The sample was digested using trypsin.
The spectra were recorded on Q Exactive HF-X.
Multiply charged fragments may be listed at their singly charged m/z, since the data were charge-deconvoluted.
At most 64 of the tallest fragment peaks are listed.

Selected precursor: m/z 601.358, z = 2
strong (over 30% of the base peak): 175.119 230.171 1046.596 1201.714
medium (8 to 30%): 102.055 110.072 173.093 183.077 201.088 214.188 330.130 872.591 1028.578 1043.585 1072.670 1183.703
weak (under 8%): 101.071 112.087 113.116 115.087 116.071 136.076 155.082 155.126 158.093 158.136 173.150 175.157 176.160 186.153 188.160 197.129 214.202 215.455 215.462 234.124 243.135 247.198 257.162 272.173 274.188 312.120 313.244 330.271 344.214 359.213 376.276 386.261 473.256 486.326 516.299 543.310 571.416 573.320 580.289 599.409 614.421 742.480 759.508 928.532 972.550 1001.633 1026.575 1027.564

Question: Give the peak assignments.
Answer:
- 101.071: Q immonium
- 102.055: a1
- 112.087: R-NH3 immonium
- 158.093: y1-NH3
- 173.093: a2
- 175.119: y1
- 183.077: b2-H2O
- 201.088: b2
- 230.171: cleaved tag
- 257.162: y2-NH3
- 274.188: y2
- 312.120: b3-H2O
- 330.130: b3
- 599.409: internal LQK[TMT6plex]
- 614.421: y3-NH3
- 742.480: y4-NH3
- 759.508: y4
- 872.591: y5
- 928.532: b6
- 1001.633: y6
- 1072.670: y7
- 1201.714: precursor

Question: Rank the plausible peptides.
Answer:
1) EAELQK[TMT6plex]VR, high

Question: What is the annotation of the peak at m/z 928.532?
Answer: m/z 928.532, ion b6, the first 6 residues (EAELQK), charge 1+.

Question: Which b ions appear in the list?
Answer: b2, b3 and b6.

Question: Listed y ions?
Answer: y1, y2, y4, y5, y6 and y7.

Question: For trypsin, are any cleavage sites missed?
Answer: The peptide has 1, after K6.